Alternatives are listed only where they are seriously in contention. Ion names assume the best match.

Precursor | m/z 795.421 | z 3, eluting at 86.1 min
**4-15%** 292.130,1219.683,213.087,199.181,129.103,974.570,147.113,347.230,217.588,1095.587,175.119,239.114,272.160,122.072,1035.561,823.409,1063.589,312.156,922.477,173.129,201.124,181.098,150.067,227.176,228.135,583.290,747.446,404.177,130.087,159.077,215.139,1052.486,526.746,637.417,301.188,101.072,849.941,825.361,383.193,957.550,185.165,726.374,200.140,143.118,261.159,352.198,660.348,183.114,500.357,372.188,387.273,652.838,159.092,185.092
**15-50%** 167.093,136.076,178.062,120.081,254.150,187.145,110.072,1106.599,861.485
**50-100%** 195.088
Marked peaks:
147.113: y1 +K
261.159: y2 +N
660.348: y5 +RDQ
823.409: y6 +Y
922.477: y7 +V
1035.561: y8 +L
1106.599: y9 +A
1219.683: y10 +L
1095.587: y19^2
195.088: b2 +GH
825.361: b8
1052.486: b10 +LN
526.746: b10^2
583.290: b11^2 +I
129.103: y1-H2O
130.087: y1-NH3
372.188: y3-NH3
1063.589: y19-CH4SO^2
404.177: b8-H2O^2
167.093: a2
185.092: int. PD-CO
199.181: int. IL-CO
200.140: int. LN-CO
213.087: int. PD
227.176: int. IL
228.135: int. LN
254.150: int. VAT-H2O
272.160: int. VAT
312.156: int. PDV
383.193: int. PDVA
101.072: Imm-Q
110.072: Imm-H
136.076: Imm-Y
Possible peptides:
  GHPDVATM[+15.9949]LNILALVYRDQNK, probability 99%
PTMs: oxidation on M8
Theoretical neutral mass: 2383.2318 Da
Matched intensity: 61%
Bond coverage: 11 of 20
Measured neutral mass: 2383.241 Da
Order not fixed by the main ion series: G1-H2, P3-M8, L9-N10, R17-Q19

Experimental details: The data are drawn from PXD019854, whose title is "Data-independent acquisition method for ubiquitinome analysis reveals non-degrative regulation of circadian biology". The sample was taken from Homo sapiens. Sample conditions: strain: U2OS; material: cells; treatment: MG132 (proteasome inhibitor); dose: 10 µM; time: 4 h; medium: DMEM with 10% fetal bovine serum; extract: diGly (K-ε-GG) antibody enrichment; fraction: pool P2. Enzyme used for proteolysis: trypsin. The mass spectrometer used was Q Exactive, with HCD as the fragmentation method.